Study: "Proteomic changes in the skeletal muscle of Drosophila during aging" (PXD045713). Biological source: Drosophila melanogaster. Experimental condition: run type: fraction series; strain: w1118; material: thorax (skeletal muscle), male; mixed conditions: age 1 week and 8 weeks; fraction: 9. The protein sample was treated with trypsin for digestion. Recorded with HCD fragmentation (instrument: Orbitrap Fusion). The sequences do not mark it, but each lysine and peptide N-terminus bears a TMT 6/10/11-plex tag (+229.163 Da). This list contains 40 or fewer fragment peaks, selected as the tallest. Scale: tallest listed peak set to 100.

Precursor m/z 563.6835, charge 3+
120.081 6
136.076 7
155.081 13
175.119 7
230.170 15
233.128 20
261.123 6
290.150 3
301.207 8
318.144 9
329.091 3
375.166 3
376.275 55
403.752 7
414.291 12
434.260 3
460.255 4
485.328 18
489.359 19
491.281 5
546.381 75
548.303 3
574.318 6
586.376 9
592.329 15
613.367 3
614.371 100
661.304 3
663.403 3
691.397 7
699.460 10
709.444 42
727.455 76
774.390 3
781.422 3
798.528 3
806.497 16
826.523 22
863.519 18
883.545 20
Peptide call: ALAELVGPYGIK
Est. probability: 99%
Modifications: only the fixed ones
Chemical formula: C74[13C]8H135N15[15N]2O20
Calculated monoisotopic mass: 1688.0278 Da
Mass error: +0.5 ppm
Share of listed intensity explained: 88%
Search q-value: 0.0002
Protein's organism: Drosophila melanogaster
Measured neutral mass: 1688.029 Da
Order not shown by the fragments: none
Matched peaks: 614.371: b(4); 727.455: b(5); 546.381: y(3); 376.275: y(1); 709.444: y(4); 826.523: b(6); 883.545: b(7); 233.128: internal PY-CO; 489.359: y(2); 485.328: b(3); 863.519: y(6); 806.497: y(5); 230.170: tag ion; 155.081: internal GP; 414.291: b(2); 699.460: a(5); 318.144: internal GPY; 586.376: a(4); 301.207: b(1); 136.076: imm Y; 403.752: y(5)++; 261.123: internal PY; 798.528: a(6); 375.166: internal GPYG